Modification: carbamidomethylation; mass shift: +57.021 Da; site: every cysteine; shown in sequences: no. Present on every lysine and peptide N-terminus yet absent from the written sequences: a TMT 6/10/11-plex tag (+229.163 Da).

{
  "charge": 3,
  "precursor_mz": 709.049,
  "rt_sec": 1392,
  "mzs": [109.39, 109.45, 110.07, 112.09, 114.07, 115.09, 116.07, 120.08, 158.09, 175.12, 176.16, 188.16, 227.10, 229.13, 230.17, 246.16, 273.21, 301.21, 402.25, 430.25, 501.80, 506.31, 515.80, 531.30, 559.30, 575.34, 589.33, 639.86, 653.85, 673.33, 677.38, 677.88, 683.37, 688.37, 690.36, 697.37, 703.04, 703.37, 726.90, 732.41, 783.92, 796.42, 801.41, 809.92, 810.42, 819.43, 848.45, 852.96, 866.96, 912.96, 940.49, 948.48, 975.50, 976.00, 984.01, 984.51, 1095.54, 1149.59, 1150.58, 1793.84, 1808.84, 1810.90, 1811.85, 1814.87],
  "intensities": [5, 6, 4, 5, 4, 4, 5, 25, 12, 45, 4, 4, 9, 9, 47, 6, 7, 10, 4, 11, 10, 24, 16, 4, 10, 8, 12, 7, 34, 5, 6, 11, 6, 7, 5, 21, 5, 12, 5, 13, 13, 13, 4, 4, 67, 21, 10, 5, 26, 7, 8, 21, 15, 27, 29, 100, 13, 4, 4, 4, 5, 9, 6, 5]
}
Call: AEENKFESPELFAR
Assignment confidence: very strong, 99%
Next best: none in contention
Monoisotopic mass: 2124.1257 Da
Matched intensity: 63%
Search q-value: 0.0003
Precursor neutral mass: 2124.125 Da
Ions assigned: b10^2+ = 810.42; whole tag = 230.17; y1 = 175.12; b7^2+ = 653.85; b11^2+ = 866.96; Imm-F = 120.08; y4 = 506.31; y7 = 819.43; b8^2+ = 697.37; y8 = 948.48; b5^2+ = 515.80; y6 = 732.41; y11^2+ = 783.92; y9 = 1095.54; b6^2+ = 589.33; y1-NH3 = 158.09; p-NH3^3+ = 703.37; b2 = 430.25; b1 = 301.21; b3 = 559.30; y12^2+ = 848.45; y2-NH3 = 229.13; int. PE = 227.10; b12^2+ = 940.49; a1 = 273.21; y13^2+ = 912.96; b8-H2O^2+ = 688.37; y2 = 246.16; b4 = 673.33; Imm-R-NH3 = 112.09; p-H2O^3+ = 703.04; y10^2+ = 726.90; a2 = 402.25; a3 = 531.30

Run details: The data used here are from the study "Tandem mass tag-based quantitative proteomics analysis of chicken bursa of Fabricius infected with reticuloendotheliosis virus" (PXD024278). Sample: Gallus gallus. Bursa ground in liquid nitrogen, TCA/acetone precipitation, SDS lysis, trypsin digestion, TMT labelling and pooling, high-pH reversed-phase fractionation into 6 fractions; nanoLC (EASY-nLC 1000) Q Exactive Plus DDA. Sample conditions: strain: specific-pathogen-free chicken; material: bursa of Fabricius; fraction: 8. Cleavage enzyme: trypsin. Instrument = Q Exactive Plus; fragmentation = HCD.